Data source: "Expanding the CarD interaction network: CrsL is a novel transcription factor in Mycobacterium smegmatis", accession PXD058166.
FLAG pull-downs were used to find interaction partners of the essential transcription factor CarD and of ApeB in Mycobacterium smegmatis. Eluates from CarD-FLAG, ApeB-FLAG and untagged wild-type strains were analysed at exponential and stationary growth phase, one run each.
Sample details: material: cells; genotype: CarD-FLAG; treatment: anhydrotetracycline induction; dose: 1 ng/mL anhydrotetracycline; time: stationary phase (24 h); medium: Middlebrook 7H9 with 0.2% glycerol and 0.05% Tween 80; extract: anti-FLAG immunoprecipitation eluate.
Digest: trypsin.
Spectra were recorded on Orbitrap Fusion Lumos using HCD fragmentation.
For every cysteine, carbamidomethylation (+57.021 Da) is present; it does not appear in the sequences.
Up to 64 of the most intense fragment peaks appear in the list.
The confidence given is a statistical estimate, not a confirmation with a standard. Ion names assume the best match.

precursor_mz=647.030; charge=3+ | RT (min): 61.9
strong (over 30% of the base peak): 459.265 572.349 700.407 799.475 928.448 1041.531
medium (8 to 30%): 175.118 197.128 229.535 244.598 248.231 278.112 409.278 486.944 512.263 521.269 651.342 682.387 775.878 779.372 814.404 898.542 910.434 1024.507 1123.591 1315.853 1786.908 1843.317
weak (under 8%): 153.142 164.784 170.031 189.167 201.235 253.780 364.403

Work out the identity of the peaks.
175.118  y_1+
459.265  y_4+
572.349  y_5+
700.407  y_6+
799.475  y_7+
898.542  y_8+
651.342  b_7+
814.404  b_8+
928.448  b_9+
1041.531  b_10+
910.434  b_9-H2O+
1024.507  b_10-NH3+
278.112  internal YN

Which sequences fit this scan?
- QPIGPGTYNLVVQLGNLR, secure, 99%

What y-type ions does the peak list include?
y1, y4, y5, y6, y7 and y8.

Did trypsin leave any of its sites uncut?
Missed sites: 0.

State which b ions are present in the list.
b7, b8, b9 and b10.